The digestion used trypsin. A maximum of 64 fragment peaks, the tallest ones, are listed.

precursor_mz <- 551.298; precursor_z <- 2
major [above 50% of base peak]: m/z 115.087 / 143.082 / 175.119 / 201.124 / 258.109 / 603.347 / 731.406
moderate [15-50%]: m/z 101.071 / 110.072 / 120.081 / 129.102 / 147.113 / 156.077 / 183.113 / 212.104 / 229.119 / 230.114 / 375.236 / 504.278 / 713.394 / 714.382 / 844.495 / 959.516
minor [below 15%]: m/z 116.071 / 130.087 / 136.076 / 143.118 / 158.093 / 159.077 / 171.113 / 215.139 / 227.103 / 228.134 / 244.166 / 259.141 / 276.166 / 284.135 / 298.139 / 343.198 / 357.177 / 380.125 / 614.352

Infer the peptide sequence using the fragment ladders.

Neutral mass 1100.581 Da (precursor m/z 551.298, 2+).

Reading the y ions from the C-terminus, with water plus a proton (19.018) as the start:
y1 175.119: +156.101 = R
y2 276.166: +101.047 = T
y3 375.236: +99.070 = V
y4 504.278: +129.042 = a gap consistent with E
y5 603.347: +99.069 = V
y6 731.406: +128.059 = Q
y7 844.495: +113.089 = L/I
y8 959.516: +115.021 = D
Difference between MH+ and the last y ion: 142.07 = a gap consistent with A + A

b series (read from the N-terminus; start 1.007, a proton):
b2 143.082: +142.075 = a gap consistent with A + A
b3 258.109: +115.027 = D

Partial sequence: <gap 142.075>DLQV<gap 129.042>VTR. I and L are not distinguished.

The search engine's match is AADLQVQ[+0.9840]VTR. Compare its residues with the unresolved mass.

142.075 Da is AA, whose residues add up to 142.074.
129.042 Da is Q[+0.9840], whose residues add up to 129.043.
Its calculated mass is 1100.583 Da, and the precursor gives 1100.581.

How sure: 0.99
Labelled peaks: [(175.119, "y1"), (276.166, "y2"), (375.236, "y3"), (504.278, "y4"), (603.347, "y5"), (731.406, "y6"), (844.495, "y7"), (959.516, "y8"), (143.082, "b2"), (258.109, "b3"), (158.093, "y1-NH3"), (259.141, "y2-NH3"), (713.394, "y6-H2O"), (714.382, "y6-NH3"), (115.087, "a2"), (230.114, "a3"), (183.113, "internal VT-H2O"), (201.124, "internal VT"), (228.134, "internal QV"), (229.119, "internal DL"), (357.177, "internal DLQ"), (101.071, "imm Q")]